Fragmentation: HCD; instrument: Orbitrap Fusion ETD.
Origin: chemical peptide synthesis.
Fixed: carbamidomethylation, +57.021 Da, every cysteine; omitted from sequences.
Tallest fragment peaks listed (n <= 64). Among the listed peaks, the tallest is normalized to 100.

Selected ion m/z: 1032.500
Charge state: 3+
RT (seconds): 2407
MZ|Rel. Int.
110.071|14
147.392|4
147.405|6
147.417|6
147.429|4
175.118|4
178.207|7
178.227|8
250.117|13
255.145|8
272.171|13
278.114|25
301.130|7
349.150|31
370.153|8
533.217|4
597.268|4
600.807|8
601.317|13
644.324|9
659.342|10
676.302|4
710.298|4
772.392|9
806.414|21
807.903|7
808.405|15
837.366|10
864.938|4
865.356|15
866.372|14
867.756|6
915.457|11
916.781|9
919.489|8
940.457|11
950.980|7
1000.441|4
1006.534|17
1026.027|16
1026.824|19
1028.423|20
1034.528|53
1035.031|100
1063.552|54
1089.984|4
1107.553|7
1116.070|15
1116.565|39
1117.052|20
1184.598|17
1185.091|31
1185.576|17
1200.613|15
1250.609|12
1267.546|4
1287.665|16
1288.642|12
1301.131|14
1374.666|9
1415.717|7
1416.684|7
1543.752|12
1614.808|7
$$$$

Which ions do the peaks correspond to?
imm. H (110.071), y1 (175.118), a2 (250.117), y2-NH3 (255.145), y2 (272.171), b2 (278.114), internal HY (301.130), b3 (349.150), internal TMH (370.153), internal TMHY (533.217), b5 (597.268), y12²⁺ (600.807), y13²⁺ (644.324), y7 (659.342), b12-NH3²⁺ (676.302), b6-H2O (710.298), y16²⁺ (772.392), y8 (806.414), y17²⁺ (807.903), a7 (837.366), b7 (865.356), b7 iso1 (866.372), y9 (919.489), a8 (1000.441), y10 (1006.534), y22-NH3²⁺ (1026.027), precursor-NH3³⁺ (1026.824), b8 (1028.423), y22²⁺ (1034.528), y22²⁺ iso1 (1035.031), y11 (1063.552), y23-NH3²⁺ (1107.553), y23²⁺ (1116.070), y23²⁺ iso1 (1116.565), y23²⁺ iso2 (1117.052), y24²⁺ (1184.598), y24²⁺ iso1 (1185.091), y24²⁺ iso2 (1185.576), y12 (1200.613), b11 (1267.546), y13 (1287.665), y14 (1415.717), y16 (1543.752), y17 (1614.808)

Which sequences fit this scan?
NYAFTMHYPAATLAGAQSHGSIFSGTAAPR
Estimated confidence: very strong

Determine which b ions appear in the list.
b2, b3, b5, b7, b8 and b11.